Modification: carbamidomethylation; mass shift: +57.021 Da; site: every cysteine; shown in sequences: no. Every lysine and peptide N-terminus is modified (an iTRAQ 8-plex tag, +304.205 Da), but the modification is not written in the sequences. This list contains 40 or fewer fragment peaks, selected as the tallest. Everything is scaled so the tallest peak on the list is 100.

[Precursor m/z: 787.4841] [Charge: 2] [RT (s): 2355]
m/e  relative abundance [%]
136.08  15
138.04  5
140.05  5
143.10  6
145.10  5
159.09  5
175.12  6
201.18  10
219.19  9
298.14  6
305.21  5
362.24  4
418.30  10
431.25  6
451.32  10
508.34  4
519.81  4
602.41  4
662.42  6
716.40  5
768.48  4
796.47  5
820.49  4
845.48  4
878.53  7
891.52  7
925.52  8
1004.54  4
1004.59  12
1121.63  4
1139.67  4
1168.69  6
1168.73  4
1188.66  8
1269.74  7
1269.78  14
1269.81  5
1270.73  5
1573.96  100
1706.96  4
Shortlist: {"TANELNLLILR": "60%"}
Identified fragments:
1573.96  precursor
1269.74  b(9)-NH3
1168.69  y(10)
175.12  y(1)
305.21  cleaved tag

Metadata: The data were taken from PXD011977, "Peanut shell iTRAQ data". The sample was prepared from Arachis hypogaea. Sample conditions: run type: fraction series; material: shell; extract: high-pH reversed-phase peptide fraction; itraq channels: mixed treatment conditions. The sample was digested using trypsin. Mass spectrometer used: TripleTOF 5600.